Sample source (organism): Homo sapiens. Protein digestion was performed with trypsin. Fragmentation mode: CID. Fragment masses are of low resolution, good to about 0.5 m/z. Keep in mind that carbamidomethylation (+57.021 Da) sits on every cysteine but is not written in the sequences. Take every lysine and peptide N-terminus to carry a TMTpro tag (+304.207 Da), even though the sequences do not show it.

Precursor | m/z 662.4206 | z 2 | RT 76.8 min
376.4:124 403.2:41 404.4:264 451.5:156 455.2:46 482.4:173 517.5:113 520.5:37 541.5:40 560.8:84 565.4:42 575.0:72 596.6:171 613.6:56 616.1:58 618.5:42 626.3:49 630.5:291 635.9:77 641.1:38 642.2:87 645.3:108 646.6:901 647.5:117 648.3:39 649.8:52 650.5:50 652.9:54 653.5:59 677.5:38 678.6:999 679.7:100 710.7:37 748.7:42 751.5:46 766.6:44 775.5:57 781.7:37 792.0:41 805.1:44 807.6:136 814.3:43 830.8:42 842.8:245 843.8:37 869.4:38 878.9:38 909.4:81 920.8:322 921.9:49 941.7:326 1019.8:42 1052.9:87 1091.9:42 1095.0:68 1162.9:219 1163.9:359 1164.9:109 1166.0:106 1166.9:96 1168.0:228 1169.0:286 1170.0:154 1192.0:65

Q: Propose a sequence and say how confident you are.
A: VLEPVPLPR
Est. probability: 0.95

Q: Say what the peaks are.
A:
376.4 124 a1
403.2 41 ?
404.4 264 b1
451.5 156 ?
455.2 46 ?
482.4 173 y4
517.5 113 b2
520.5 37 ?
541.5 40 ?
560.8 84 ?
565.4 42 ?
575.0 72 ?
596.6 171 ?
613.6 56 ?
616.1 58 ?
618.5 42 a3
626.3 49 ?
630.5 291 ?
635.9 77 ?
641.1 38 ?
642.2 87 ?
645.3 108 ?
646.6 901 b3
647.5 117 b3 M+1
648.3 39 ?
649.8 52 ?
650.5 50 ?
652.9 54 ?
653.5 59 p-H2O^2+
677.5 38 ?
678.6 999 y6
679.7 100 y6 M+1
710.7 37 ?
748.7 42 ?
751.5 46 ?
766.6 44 ?
775.5 57 ?
781.7 37 ?
792.0 41 ?
805.1 44 ?
807.6 136 y7
814.3 43 ?
830.8 42 ?
842.8 245 b5
843.8 37 b5 M+1
869.4 38 ?
878.9 38 ?
909.4 81 ?
920.8 322 y8
921.9 49 y8 M+1
941.7 326 ?
1019.8 42 ?
1052.9 87 b7
1091.9 42 ?
1095.0 68 ?
1162.9 219 ?
1163.9 359 ?
1164.9 109 ?
1166.0 106 ?
1166.9 96 ?
1168.0 228 ?
1169.0 286 ?
1170.0 154 ?
1192.0 65 ?

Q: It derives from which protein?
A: Coiled-coil domain-containing protein 88B (CCDC88B, A6NC98), residues 1301 to 1309.

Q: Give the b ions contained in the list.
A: b1, b2, b3, b5 and b7.